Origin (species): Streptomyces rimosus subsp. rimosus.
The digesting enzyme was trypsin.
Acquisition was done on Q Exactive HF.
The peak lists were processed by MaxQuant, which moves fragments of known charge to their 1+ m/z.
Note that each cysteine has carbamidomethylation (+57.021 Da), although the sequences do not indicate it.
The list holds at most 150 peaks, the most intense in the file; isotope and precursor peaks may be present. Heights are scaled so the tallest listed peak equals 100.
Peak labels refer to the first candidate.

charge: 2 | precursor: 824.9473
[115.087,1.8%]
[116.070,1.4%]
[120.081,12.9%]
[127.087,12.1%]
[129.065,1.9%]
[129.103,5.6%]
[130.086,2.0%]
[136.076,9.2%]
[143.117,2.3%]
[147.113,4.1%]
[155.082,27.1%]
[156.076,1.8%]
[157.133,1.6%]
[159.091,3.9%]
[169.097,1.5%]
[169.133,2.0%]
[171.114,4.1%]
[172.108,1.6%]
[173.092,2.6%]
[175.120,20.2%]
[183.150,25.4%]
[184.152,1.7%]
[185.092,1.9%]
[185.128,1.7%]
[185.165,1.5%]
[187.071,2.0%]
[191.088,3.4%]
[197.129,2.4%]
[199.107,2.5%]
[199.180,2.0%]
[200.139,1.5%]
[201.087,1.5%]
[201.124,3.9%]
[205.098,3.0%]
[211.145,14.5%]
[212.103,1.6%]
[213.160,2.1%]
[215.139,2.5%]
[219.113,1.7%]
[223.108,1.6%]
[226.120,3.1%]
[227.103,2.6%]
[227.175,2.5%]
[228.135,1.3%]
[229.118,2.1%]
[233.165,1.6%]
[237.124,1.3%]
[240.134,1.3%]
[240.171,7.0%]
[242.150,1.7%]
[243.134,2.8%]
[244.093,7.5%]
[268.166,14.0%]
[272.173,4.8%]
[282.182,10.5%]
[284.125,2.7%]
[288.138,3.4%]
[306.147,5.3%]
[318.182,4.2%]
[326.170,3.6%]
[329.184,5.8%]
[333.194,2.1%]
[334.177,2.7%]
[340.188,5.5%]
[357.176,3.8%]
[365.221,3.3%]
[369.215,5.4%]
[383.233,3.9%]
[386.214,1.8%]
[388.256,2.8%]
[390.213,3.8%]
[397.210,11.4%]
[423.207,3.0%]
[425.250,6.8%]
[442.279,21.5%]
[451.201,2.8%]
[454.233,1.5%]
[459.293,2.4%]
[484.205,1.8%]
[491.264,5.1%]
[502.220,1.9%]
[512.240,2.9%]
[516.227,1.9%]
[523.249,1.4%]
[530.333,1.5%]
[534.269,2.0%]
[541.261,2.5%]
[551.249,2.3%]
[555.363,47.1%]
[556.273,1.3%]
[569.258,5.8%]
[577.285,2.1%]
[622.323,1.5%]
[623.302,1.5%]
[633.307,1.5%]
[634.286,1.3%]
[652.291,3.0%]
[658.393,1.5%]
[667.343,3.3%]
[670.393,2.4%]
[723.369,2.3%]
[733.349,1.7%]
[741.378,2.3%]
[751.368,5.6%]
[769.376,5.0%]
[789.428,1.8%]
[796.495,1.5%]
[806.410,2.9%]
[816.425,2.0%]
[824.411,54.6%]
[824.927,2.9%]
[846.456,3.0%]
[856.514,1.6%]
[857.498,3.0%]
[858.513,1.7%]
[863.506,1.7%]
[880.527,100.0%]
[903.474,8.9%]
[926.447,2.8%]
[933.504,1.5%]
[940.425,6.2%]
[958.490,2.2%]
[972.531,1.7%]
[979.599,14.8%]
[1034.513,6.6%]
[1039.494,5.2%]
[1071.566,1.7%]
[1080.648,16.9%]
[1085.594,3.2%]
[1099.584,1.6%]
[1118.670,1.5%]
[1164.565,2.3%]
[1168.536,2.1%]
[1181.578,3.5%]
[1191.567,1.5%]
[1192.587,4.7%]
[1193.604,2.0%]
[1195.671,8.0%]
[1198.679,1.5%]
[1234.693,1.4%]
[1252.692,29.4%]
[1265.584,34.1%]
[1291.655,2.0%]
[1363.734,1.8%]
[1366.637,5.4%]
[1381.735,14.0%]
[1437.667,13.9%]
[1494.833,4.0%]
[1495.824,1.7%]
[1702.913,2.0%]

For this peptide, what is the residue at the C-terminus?
Arginine, R.

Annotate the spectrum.
880.527: y8
555.363: y5
1252.692: y12
155.082: b2
183.150: internal PL-CO
442.279: y4
175.120: y1
1080.648: y10
979.599: y9
211.145: internal PL
268.166: b3
1381.735: y13
127.087: a2
397.210: b4
282.182: internal IPA
1195.671: y11
240.171: a3
425.250: y4-NH3
569.258: b6
751.368: b8-H2O
340.188: internal PLE
369.215: a4
769.376: b8
171.114: internal AV
1494.833: y14
201.124: internal TV
326.170: internal PLD
652.291: b7-H2O
512.240: internal PLEGD
243.134: internal LE
541.261: a6
215.139: internal LE-CO
670.393: y6
197.129: internal VP
143.117: internal AV-CO
741.378: a8
551.249: b6-H2O
229.118: internal LD
187.071: internal EG
169.133: internal VP-CO
1363.734: y13-H2O
1495.824: y14+i
863.506: y8-NH3
184.152: internal PL-CO+i
169.097: internal PA
454.233: b5
1234.693: y12-H2O

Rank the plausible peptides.
#1 GPLEGDTVPLDIPAVR (confident, 99%)

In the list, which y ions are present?
y1, y4, y5, y6, y8, y9, y10, y11, y12, y13 and y14.

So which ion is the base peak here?
Ion y8 is the peak at m/z 880.527: the last 8 residues (PLDIPAVR), charge 1+.

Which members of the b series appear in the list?
b2, b3, b4, b5, b6 and b8.